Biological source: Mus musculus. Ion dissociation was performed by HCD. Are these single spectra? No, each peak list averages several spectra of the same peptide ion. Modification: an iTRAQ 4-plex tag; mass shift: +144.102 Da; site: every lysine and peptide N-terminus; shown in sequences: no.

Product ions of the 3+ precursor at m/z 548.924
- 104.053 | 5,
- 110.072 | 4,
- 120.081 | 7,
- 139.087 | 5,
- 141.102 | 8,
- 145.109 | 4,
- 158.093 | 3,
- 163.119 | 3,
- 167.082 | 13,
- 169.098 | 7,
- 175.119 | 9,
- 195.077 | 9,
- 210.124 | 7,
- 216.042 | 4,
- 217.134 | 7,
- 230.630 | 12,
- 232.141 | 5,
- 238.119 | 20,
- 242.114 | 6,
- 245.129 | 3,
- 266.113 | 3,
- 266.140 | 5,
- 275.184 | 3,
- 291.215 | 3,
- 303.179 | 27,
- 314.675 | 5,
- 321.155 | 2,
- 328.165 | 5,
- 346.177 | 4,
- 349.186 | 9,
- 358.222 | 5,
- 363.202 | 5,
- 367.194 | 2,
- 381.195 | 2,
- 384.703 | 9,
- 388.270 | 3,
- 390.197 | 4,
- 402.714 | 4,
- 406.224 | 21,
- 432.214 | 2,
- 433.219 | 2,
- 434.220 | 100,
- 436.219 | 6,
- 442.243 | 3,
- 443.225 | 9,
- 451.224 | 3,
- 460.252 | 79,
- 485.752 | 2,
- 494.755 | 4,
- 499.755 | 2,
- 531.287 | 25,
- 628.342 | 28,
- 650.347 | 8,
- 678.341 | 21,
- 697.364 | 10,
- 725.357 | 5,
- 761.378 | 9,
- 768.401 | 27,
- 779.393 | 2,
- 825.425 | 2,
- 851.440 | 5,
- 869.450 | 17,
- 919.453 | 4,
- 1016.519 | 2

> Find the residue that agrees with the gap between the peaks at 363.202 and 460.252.
Spacing 97.050 -> proline (P), residue mass 97.053.

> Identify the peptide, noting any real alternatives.
SAMPFTAS(ph)PAPSTR, 0.99

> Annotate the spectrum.
104.053 [M immonium], 120.081 [F immonium], 141.102 [internal PA-CO], 145.109 [tag ion], 158.093 [y1-NH3], 169.098 [internal PA], 175.119 [y1], 217.134 [internal PF-CO], 230.630 [y4^2], 232.141 [b1], 245.129 [internal PF], 275.184 [a2], 303.179 [b2], 314.675 [y6^2], 346.177 [y3-NH3], 349.186 [y7-H3PO4^2], 363.202 [y3], 384.703 [y8-H3PO4^2], 406.224 [a3], 434.220 [b3], 442.243 [y4-H2O], 443.225 [y4-NH3], 460.252 [y4], 628.342 [y6], 650.347 [a5], 678.341 [b5], 697.364 [y7-H3PO4], 761.378 [b6-H2O], 768.401 [y8-H3PO4], 779.393 [b6], 869.450 [y9-H3PO4], 919.453 [b8-H3PO4]

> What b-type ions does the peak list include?
b1, b2, b3, b5 and b6.